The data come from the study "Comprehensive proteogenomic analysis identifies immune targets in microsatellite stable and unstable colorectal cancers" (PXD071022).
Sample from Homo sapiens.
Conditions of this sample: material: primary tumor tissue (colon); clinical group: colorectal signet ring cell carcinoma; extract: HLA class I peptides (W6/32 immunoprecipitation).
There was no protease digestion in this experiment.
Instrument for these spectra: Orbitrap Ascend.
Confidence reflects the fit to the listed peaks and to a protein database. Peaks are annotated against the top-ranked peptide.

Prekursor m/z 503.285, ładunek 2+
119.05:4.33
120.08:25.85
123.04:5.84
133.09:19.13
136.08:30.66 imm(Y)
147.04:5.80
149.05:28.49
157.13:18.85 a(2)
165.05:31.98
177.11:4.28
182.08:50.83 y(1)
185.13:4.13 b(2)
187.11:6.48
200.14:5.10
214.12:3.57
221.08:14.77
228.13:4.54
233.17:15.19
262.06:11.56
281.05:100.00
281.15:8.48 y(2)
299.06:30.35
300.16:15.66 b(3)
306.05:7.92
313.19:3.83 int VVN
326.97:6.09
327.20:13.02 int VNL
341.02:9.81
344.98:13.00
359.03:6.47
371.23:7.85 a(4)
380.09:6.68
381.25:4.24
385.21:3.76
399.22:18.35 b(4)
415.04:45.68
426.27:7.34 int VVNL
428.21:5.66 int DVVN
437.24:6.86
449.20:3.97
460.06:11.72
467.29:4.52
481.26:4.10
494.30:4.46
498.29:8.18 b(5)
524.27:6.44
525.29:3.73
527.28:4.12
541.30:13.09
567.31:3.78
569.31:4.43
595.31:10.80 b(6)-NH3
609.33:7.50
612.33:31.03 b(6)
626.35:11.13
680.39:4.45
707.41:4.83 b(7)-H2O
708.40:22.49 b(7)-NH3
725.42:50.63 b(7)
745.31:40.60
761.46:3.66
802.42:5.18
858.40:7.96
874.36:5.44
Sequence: ALDVVNLVY (confident)
Modified residues: none | Formula: C47H76N10O14 | Calculated mass: 1004.5542 Da | Intensity explained: 35% | Cleavages seen: 7 of 8 | Protein match: Apolipoprotein L3 (APOL3, O95236) | Organism: Homo sapiens | Residues the ladder does not order: A1-L2